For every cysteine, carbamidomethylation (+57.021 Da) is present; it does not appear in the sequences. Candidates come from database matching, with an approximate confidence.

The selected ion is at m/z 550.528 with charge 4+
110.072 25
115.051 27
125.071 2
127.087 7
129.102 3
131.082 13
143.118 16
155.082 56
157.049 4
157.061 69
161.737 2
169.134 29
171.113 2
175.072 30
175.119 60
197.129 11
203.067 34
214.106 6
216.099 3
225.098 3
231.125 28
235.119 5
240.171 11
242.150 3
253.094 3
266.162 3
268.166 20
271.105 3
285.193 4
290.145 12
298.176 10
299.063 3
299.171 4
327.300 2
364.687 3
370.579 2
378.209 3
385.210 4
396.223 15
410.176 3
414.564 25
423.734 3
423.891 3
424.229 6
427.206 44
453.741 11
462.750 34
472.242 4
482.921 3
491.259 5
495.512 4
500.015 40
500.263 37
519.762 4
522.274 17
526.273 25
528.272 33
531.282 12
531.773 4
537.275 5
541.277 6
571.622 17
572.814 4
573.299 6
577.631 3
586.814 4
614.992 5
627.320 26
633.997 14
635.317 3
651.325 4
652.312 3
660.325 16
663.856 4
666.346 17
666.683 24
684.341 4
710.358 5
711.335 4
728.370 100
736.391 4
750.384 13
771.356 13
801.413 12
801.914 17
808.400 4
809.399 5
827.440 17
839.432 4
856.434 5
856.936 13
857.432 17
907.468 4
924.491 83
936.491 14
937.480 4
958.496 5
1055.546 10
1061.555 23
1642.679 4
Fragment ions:
* 728.370 = y6
* 924.491 = y8
* 175.119 = y1
* 155.082 = internal PG
* 427.206 = y3
* 500.015 = y18++++
* 500.263 = y18++++ 13C
* 462.750 = y8++
* 203.067 = b2
* 175.072 = a2
* 169.134 = internal PV-CO
* 627.320 = y5
* 526.273 = y4
* 110.072 = H immonium
* 666.683 = y18+++ 13C
* 1061.555 = y9
* 268.166 = internal PGI
* 827.440 = y7
* 666.346 = y18+++
* 857.432 = y15-NH3++ 13C
* 801.914 = y14++ 13C
* 522.274 = y9-H2O++
* 143.118 = internal GI-CO
* 396.223 = internal PGIQ
* 633.997 = y17+++
* 856.936 = y15-NH3++
* 531.282 = y9++
* 290.145 = y2
* 801.413 = y14++
* 453.741 = y8-H2O++
* 197.129 = internal PV
* 298.176 = internal PVT
* 127.087 = internal PG-CO
* 214.106 = y3++
* 614.992 = y16+++
* 856.434 = y15-H2O++
* 710.358 = y6-H2O
* 235.119 = internal HP
* 907.468 = y8-NH3
* 711.335 = y6-NH3
* 299.171 = internal GIQ
* 586.814 = y10-NH3++
* 663.856 = y11++
* 266.162 = internal HK
* 364.687 = y6++
* 253.094 = internal HD
* 242.150 = internal IQ
* 216.099 = internal QS
* 410.176 = y3-NH3
* 225.098 = internal SH
* 171.113 = internal GI
Peptide call: SDPGIQSTSHKHPVTTVHDR 99%
Modified residues: none; Molecular formula: C92H147N31O32; Share of listed intensity explained: 69%; Protein: Uncharacterized protein C9orf43 (C9orf43, Q8TAL5); Protein positions: 322-341

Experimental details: The biological material was derived from Homo sapiens. enzyme=trypsin. Fragmentation technique: HCD.